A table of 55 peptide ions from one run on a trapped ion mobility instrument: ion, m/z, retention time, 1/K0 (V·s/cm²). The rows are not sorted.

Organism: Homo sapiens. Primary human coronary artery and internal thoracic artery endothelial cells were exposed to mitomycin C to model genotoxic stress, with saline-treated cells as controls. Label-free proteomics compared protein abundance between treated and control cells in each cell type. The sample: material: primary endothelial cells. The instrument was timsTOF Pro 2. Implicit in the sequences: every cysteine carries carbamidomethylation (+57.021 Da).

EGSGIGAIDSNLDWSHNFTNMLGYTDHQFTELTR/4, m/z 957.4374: 60.2 min, 1/K0 1.080
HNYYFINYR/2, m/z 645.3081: 26.4 min, 1/K0 0.976
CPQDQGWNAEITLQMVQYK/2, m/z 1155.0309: 50.8 min, 1/K0 1.261
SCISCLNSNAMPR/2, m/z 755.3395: 22.2 min, 1/K0 1.017
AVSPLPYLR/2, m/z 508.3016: 35.7 min, 1/K0 0.853
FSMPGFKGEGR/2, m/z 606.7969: 25.5 min, 1/K0 0.933
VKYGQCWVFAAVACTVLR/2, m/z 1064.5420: 59.5 min, 1/K0 1.241
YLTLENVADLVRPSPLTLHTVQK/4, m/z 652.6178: 55.8 min, 1/K0 0.939
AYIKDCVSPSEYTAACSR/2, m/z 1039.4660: 20.3 min, 1/K0 1.172
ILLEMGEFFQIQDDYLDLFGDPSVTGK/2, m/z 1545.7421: 64.1 min, 1/K0 1.455
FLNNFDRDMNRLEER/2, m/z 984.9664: 30.3 min, 1/K0 1.164
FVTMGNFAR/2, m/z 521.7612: 29.1 min, 1/K0 0.846
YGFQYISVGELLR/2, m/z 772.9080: 57.7 min, 1/K0 1.048
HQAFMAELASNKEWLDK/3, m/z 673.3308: 36.8 min, 1/K0 0.966
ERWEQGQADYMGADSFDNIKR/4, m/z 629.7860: 27.7 min, 1/K0 0.919
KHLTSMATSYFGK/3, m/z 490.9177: 18.2 min, 1/K0 0.804
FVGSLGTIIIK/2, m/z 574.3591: 46.9 min, 1/K0 0.921
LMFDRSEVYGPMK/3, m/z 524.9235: 31.6 min, 1/K0 0.800
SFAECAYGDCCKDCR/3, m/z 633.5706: 12.3 min, 1/K0 0.885
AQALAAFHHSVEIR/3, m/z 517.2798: 22.0 min, 1/K0 0.868
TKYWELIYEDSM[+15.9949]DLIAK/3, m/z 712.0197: 54.6 min, 1/K0 0.905
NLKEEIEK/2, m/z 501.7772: 9.6 min, 1/K0 0.892
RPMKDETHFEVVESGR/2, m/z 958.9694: 13.2 min, 1/K0 1.133
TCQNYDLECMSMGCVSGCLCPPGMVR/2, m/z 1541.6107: 50.0 min, 1/K0 1.432
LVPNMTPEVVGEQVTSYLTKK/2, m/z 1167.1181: 55.0 min, 1/K0 1.415
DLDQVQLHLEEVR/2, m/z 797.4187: 36.0 min, 1/K0 1.096
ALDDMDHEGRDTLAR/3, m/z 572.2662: 14.6 min, 1/K0 0.877
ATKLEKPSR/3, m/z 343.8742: 5.9 min, 1/K0 0.717
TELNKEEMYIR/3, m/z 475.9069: 18.7 min, 1/K0 0.792
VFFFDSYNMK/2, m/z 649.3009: 48.7 min, 1/K0 0.987
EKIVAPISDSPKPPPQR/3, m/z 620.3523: 17.1 min, 1/K0 0.974
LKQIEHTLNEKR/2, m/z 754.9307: 8.0 min, 1/K0 1.048
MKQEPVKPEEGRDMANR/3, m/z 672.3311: 8.1 min, 1/K0 0.901
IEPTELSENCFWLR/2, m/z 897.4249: 50.5 min, 1/K0 1.113
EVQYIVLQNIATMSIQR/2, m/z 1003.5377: 56.9 min, 1/K0 1.258
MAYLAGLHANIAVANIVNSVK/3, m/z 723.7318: 55.0 min, 1/K0 1.032
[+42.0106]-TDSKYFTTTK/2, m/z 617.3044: 16.8 min, 1/K0 0.979
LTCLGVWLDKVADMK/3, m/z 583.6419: 56.2 min, 1/K0 0.868
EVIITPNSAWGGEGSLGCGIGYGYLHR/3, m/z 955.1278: 51.3 min, 1/K0 1.133
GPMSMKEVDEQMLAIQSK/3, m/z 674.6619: 37.9 min, 1/K0 0.933
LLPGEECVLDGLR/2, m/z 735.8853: 45.1 min, 1/K0 1.023
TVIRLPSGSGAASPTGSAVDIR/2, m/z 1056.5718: 32.4 min, 1/K0 1.209
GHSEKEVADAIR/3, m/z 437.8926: 9.0 min, 1/K0 0.786
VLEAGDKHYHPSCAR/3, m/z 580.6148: 7.5 min, 1/K0 0.893
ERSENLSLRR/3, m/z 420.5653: 8.5 min, 1/K0 0.722
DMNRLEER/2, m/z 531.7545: 8.9 min, 1/K0 0.882
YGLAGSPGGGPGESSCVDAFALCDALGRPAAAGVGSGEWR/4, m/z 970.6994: 53.5 min, 1/K0 1.188
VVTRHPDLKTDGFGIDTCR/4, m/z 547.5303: 21.5 min, 1/K0 0.866
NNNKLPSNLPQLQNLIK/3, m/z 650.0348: 46.7 min, 1/K0 0.846
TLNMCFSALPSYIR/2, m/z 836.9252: 53.8 min, 1/K0 1.089
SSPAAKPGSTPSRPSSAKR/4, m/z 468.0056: 5.9 min, 1/K0 0.810
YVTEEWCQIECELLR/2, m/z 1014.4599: 58.3 min, 1/K0 1.175
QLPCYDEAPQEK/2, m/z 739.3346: 16.5 min, 1/K0 1.010
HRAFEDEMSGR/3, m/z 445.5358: 9.3 min, 1/K0 0.780
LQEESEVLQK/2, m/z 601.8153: 14.1 min, 1/K0 0.939